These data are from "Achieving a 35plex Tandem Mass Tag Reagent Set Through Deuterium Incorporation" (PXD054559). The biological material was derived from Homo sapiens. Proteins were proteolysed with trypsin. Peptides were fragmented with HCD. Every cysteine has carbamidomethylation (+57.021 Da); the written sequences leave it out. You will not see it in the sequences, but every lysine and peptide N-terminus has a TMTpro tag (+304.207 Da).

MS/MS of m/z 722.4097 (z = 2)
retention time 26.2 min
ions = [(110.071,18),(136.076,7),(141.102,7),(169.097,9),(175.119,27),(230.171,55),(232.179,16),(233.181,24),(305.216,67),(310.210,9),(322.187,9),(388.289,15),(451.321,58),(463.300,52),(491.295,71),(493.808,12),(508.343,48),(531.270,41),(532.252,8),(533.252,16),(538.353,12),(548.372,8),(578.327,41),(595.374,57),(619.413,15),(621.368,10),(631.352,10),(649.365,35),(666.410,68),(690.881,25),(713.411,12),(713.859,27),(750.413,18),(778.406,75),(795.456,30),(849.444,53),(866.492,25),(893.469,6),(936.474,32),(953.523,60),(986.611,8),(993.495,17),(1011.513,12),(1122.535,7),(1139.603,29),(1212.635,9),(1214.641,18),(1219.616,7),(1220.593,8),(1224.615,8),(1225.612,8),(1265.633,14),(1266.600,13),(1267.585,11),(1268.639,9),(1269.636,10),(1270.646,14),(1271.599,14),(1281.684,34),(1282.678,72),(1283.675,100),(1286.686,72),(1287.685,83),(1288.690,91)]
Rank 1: WSAEASGK
Estimated confidence: confident, 99%
Molecular formula: C52[13C]14H104N12[15N]4O19
Theoretical neutral mass: 1442.8015 Da
Mass error: +2.3 ppm
Matched intensity: 44%
Source protein: Transport and Golgi organization protein 1 homolog (MIA3, Q5JRA6)
Location: 1716-1723
Observed mass: 1442.805 Da
Peak labels:
m/z 305.216: cleaved tag
m/z 451.321: y(1)
m/z 463.300: a(1)
m/z 491.295: b(1)
m/z 508.343: y(2)
m/z 578.327: b(2)
m/z 595.374: y(3)
m/z 621.368: a(3)
m/z 631.352: b(3)-H2O
m/z 649.365: b(3)
m/z 666.410: y(4)
m/z 750.413: a(4)
m/z 778.406: b(4)
m/z 795.456: y(5)
m/z 849.444: b(5)
m/z 866.492: y(6)
m/z 936.474: b(6)
m/z 953.523: y(7)
m/z 993.495: b(7)